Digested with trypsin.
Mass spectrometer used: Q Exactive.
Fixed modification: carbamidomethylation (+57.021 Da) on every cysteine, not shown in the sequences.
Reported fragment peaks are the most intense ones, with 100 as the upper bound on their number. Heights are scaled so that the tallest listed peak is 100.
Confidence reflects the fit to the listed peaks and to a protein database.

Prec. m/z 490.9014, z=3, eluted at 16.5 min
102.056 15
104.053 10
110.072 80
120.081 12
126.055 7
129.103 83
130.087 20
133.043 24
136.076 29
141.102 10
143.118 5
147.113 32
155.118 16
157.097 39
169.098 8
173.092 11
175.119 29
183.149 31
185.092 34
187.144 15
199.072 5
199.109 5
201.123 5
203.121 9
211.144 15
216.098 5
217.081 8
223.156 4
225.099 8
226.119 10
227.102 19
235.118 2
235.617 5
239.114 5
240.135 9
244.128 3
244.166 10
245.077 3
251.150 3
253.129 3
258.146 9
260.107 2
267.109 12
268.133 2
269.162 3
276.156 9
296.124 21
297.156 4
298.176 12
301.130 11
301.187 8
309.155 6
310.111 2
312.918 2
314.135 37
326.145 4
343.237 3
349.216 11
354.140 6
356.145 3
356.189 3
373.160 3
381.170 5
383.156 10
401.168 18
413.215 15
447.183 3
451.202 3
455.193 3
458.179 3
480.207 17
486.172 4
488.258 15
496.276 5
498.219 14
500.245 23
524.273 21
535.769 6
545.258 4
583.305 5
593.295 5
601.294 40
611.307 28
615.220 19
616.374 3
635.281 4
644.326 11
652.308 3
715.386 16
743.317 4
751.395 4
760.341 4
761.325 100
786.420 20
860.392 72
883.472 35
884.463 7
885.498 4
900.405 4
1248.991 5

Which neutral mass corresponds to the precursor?
1469.682 Da, which is the difference m/z − 1.00728 multiplied by 3.

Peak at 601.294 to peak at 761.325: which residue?
A difference of 160.031 is observed; it matches cysteine (C) with carbamidomethylation, residue mass 160.031.

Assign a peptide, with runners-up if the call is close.
SPESPIVCTSHEK
How sure: 98%

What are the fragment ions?
imm(E): 102.056
imm(H): 110.072
y1-H2O: 129.103
y1-NH3: 130.087
imm(C(cam)): 133.043
y1: 147.113
a2: 157.097
internal PI-CO: 183.149
b2: 185.092
internal ES-H2O: 199.072
internal PE-CO: 199.109
internal PI: 211.144
internal ES: 217.081
internal SH: 225.099
internal PE: 227.102
internal HE-CO: 239.114
y2-H2O: 258.146
internal VC: 260.107
internal HE: 267.109
y2: 276.156
b3-H2O: 296.124
internal SPI: 298.176
b3: 314.135
internal TSH: 326.145
internal SHE: 354.140
y6++: 381.170
b4-H2O: 383.156
b4: 401.168
y3: 413.215
b5-H2O: 480.207
b5: 498.219
y4: 500.245
internal PESPI: 524.273
y9++: 535.769
a6: 583.305
b6-H2O: 593.295
y5: 601.294
b6: 611.307
y6-H2O: 743.317
y6: 761.325
y7: 860.392

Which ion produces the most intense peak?
The signal at m/z 761.325 corresponds to y6, namely the last 6 residues (CTSHEK), charge 1+.

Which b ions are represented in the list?
b2, b3, b4, b5 and b6.

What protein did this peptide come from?
Coagulation factor III, tissue factor (F3, A0AC11D4Z7), residues 250 to 262 (not unique: other genes encoding it, 1).

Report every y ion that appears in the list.
y1, y2, y3, y4, y5, y6, y7 and y9.